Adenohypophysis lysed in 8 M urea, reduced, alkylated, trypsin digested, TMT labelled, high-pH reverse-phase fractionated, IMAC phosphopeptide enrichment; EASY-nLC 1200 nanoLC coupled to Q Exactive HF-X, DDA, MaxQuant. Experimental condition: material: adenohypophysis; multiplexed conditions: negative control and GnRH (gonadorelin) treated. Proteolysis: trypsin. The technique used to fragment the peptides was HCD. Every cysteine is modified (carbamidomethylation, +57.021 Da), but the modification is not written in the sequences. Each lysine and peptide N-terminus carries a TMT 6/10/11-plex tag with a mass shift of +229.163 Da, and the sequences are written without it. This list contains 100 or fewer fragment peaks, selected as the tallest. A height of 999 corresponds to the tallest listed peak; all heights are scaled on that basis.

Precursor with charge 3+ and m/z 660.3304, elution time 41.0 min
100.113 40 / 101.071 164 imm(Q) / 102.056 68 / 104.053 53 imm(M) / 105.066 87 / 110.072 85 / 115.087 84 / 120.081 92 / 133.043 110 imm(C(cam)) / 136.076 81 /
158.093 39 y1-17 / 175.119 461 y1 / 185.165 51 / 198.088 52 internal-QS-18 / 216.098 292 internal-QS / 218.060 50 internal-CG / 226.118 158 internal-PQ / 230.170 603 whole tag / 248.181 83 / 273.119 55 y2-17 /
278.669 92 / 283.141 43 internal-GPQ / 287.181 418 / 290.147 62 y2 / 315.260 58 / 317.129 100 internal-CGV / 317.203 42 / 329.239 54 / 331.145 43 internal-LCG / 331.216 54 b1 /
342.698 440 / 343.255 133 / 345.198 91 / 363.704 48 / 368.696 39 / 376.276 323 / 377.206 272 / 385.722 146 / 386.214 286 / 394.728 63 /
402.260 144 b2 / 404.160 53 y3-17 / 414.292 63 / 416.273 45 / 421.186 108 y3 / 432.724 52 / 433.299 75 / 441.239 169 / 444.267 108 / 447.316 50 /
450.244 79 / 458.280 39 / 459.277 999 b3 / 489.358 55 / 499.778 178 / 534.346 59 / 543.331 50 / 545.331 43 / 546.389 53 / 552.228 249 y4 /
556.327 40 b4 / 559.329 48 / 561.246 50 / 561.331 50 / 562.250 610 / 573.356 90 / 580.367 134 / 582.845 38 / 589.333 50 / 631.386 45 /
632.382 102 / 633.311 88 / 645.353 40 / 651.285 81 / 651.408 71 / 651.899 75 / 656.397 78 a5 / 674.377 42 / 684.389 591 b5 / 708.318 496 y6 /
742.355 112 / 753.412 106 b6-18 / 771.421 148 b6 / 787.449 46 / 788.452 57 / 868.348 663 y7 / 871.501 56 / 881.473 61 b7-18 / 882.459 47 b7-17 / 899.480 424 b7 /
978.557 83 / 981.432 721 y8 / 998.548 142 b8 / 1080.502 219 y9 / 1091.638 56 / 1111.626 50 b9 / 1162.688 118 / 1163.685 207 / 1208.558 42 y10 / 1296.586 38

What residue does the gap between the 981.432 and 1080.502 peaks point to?
The two peaks differ by 99.070; this matches valine (V), residue mass 99.068.

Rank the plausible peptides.
TAGPQSQVLCGVMMDR
How sure: confident, 99%

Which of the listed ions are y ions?
y1, y2, y3, y4, y6, y7, y8, y9 and y10.

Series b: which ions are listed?
b1, b2, b3, b4, b5, b6, b7, b8 and b9.

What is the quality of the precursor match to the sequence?
We calculate m/z 660.3285, so the error is +2.8 ppm.